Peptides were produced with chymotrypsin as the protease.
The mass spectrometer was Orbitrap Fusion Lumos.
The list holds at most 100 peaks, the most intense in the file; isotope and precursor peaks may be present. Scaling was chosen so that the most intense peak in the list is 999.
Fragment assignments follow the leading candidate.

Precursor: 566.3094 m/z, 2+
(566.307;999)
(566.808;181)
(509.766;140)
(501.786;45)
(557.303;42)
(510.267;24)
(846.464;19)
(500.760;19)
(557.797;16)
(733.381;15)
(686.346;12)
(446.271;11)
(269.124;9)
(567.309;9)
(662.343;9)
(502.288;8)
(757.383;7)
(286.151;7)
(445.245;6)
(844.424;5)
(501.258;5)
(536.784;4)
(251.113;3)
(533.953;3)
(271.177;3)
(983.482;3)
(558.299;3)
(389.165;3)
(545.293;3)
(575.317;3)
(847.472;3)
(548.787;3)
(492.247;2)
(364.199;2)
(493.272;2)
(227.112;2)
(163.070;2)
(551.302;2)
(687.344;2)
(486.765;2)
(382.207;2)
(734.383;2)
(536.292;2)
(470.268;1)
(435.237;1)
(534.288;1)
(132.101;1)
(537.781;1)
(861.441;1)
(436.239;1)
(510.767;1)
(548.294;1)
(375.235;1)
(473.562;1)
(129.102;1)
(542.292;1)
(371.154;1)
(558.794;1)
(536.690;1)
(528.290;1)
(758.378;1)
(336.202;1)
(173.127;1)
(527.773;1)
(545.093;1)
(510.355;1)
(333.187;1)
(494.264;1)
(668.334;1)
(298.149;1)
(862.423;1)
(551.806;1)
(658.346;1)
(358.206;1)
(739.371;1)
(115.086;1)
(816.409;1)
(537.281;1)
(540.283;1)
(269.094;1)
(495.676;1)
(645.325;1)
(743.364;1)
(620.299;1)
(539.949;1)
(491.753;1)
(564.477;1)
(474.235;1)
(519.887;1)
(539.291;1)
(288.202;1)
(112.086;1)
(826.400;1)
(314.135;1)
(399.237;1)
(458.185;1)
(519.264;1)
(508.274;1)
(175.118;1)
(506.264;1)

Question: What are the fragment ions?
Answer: 132.101 y1, 288.202 y2, 375.235 y3, 446.271 y4, 575.317 y5, 662.343 y6, 733.381 y7, 846.464 y8, 501.786 y9(2+), 286.151 b2, 399.237 b3, 470.268 b4, 557.303 b5, 686.346 b6, 757.383 b7, 500.760 b9(2+), 271.177 y2-NH3, 358.206 y3-NH3, 645.325 y6-NH3, 493.272 y9-NH3(2+), 269.124 b2-NH3, 382.207 b3-NH3, 539.291 b5-H2O, 668.334 b6-H2O, 739.371 b7-H2O, 826.400 b8-H2O, 983.482 b9-NH3, 491.753 b9-H2O(2+), 492.247 b9-NH3(2+), 658.346 a6, 557.797 precursor-NH3(2+), 566.307 precursor(2+), 112.086 imm R-NH3, 501.258 b9(2+) M+1, 502.288 y9(2+) M+1, 558.299 precursor-NH3(2+) M+1, 566.808 precursor(2+) M+1, 567.309 precursor(2+) M+2, 687.344 b6 M+1, 734.383 y7 M+1, 847.472 y8 M+1

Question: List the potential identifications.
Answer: ERIASEASRL (confidence 99%)

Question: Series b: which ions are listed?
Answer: b2, b3, b4, b5, b6, b7 and b9.

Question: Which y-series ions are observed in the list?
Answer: y1, y2, y3, y4, y5, y6, y7, y8 and y9.

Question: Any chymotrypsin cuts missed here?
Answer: Count: 0.